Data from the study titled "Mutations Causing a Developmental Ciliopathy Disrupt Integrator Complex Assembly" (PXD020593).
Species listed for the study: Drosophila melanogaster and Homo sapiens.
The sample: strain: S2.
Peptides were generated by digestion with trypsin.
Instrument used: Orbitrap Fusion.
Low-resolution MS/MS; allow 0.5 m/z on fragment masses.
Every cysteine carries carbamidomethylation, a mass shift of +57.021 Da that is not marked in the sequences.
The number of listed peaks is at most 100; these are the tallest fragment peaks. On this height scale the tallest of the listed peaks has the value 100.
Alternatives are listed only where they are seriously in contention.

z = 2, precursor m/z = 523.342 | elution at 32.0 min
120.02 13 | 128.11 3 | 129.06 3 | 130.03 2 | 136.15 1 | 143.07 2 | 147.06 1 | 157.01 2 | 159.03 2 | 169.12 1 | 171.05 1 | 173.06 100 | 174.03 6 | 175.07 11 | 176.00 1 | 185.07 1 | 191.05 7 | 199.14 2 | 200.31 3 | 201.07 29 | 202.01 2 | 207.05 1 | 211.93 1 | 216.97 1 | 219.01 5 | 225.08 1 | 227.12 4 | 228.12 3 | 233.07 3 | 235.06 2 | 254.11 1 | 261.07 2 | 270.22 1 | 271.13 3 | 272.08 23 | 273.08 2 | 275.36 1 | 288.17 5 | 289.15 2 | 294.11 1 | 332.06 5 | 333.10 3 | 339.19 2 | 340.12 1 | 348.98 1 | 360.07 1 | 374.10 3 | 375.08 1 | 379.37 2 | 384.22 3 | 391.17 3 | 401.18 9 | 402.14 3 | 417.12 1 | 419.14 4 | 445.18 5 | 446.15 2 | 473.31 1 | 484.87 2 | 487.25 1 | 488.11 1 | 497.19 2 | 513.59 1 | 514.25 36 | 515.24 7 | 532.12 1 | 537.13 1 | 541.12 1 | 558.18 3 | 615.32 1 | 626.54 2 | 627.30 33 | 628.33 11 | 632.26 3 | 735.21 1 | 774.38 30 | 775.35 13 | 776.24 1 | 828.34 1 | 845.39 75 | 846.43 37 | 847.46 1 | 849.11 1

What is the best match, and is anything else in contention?
SIAFIILIR
Chance of being right: 0.99

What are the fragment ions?
ion	m/z
immonium F	120.02
a2	173.06
y1	175.07
b2	201.07
y2-NH3	271.13
b3	272.08
y2	288.17
y3-NH3	384.22
a4	391.17
y3	401.18
y3+i	402.14
b4	419.14
y4-NH3	497.19
y5	627.30
y5+i	628.33
y6	774.38
y6+i	775.35
y7	845.39
y7+i	846.43

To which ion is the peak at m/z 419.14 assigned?
Assignment for m/z 419.14: b4, i.e. the first 4 residues (SIAF), charge 1+.

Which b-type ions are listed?
b2, b3 and b4.

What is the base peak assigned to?
That's a2 at m/z 173.06, in other words the first 2 residues (SI), charge 1+, minus CO.